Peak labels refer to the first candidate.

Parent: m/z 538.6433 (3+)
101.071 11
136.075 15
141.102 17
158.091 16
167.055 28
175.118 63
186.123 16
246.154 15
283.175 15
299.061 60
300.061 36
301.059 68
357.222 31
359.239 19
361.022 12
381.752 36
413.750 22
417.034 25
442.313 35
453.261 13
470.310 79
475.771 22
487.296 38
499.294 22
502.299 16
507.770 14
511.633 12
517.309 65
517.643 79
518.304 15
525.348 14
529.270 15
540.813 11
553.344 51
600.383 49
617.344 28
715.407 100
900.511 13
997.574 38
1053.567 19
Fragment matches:
175.118 → y1 +R
246.154 → y2 +A
359.239 → y3 +L
487.296 → y4 +Q
600.383 → y5 +I
715.407 → y6 +D
900.511 → y7 +K(cam)
997.574 → y8 +P
499.294 → y8(2+)
357.222 → b3 +RVT
470.310 → b4 +I
617.344 → b5 +M(ox)
507.770 → b8(2+) +PK(cam)D
158.091 → y1-NH3
553.344 → b5-CH4SO
442.313 → a4
517.309 → prec-CH4SO(3+)
283.175 → PK(cam) internal
101.071 → Imm-Q
517.643 → prec-CH4SO(3+) M+1
First choice: RVTIM(ox)PK(cam)DIQLAR
Reliability: 0.85
Modified residues: oxidation on M5 and carbamidomethylation on K7
Precursor mass error: -0.1 ppm
Explained intensity: 62%
Bond coverage: 10 of 12
Order not fixed by the main ion series: R1-T3

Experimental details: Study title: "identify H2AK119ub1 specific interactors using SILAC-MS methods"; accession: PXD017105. Species sampled: Homo sapiens. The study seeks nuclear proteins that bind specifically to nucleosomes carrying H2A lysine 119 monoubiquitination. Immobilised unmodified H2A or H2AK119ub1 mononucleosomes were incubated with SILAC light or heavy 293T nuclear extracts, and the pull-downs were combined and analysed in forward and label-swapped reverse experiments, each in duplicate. Sample conditions: strain: HEK293T; material: nuclear extract pull-down; extract: mononucleosome pull-down, in-gel digest; bait: H2AK119ub1 mononucleosome and unmodified H2A mononucleosome mixed. The enzyme used for digestion was trypsin. Spectra from Q Exactive, fragmentation method HCD.